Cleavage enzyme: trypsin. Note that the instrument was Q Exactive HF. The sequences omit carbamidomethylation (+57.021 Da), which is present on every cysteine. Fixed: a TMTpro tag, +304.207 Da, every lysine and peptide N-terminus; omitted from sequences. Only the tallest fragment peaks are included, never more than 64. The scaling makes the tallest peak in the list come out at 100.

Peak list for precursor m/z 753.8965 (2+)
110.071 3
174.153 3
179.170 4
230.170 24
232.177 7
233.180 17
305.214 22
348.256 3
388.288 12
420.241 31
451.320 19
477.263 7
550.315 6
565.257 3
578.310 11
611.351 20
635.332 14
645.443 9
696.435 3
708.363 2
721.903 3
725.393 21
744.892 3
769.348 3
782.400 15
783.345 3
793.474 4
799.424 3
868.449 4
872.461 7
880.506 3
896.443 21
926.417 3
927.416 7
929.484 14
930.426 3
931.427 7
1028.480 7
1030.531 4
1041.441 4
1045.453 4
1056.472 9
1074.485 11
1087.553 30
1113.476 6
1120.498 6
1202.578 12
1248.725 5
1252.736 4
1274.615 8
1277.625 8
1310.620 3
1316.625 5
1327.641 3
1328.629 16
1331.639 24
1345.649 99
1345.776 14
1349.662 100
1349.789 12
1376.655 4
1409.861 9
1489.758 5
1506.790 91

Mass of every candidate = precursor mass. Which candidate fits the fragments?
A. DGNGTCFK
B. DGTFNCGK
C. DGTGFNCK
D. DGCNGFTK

The peptide is DGTGFNCK (C). The counts of b and y ions that match are 6 for A, 9 for B, 14 for C and 6 for D.

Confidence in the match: secure, 99%
Peak labels: 1506.79: precursor, 420.24: b1, 1087.55: y7, 305.21: tag ion, 896.44: b6, 725.39: y3, 611.35: y2, 451.32: y1, 782.40: b5, 635.33: b4, 929.48: y5, 578.31: b3, 1056.47: b7, 872.46: y4, 477.26: b2, 1028.48: a7, 550.32: a3, 1030.53: y6, 868.45: a6, 744.89: precursor-H2O++, 708.36: y3-NH3